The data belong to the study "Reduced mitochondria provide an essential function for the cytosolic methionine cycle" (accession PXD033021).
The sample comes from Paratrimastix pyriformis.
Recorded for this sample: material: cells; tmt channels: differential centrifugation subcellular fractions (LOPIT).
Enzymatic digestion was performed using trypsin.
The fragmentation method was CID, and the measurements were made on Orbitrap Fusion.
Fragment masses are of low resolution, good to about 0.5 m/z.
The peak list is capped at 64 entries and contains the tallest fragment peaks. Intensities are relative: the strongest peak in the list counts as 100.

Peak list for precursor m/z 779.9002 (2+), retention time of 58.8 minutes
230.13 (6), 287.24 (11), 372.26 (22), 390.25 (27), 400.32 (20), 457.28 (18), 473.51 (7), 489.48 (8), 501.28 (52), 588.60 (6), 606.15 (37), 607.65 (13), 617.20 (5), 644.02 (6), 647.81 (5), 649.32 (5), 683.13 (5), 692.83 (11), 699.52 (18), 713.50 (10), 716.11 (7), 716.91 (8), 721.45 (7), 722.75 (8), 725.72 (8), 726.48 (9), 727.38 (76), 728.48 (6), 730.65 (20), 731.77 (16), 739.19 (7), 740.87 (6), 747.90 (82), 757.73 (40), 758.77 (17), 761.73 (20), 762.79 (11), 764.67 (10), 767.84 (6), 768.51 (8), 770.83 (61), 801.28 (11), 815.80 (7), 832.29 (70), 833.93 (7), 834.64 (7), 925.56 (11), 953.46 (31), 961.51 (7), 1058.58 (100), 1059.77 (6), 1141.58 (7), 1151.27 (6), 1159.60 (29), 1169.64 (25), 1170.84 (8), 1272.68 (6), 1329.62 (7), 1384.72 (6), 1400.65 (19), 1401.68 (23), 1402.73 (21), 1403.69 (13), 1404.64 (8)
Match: (tmt)-GLTPEPESEGASR - high, 99%
Modified residues: a TMT 6/10/11-plex tag on the N-terminus
Molecular formula: C62[13C]4H108N17[15N]O25
Theoretical neutral mass: 1557.7838 Da
Precursor mass error: +1.3 ppm
Backbone bonds with an ion: 8 of 12
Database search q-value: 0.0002
Precursor neutral mass: 1557.786 Da
Residues whose order the peaks leave open: P6-E7, S8-E9, G10-S12
What each peak is:
390.25,y4+
606.15,y6+ +SE
832.29,y8+ +PE
961.51,y9+ +E
1058.58,y10+ +P
1159.60,y11+ +T
1272.68,y12+ +L
287.24,b1+ +(tmt)-G
400.32,b2+ +L
501.28,b3+ +T
727.38,b5+ +PE
953.46,b7+ +PE
1169.64,b9+ +SE
1384.72,b12+ +GAS
372.26,a2+
473.51,a3+
699.52,a5+
925.56,a7+
770.83,p-H2O++
728.48,b5+ M+1
1059.77,y10+ M+1
1170.84,b9+ M+1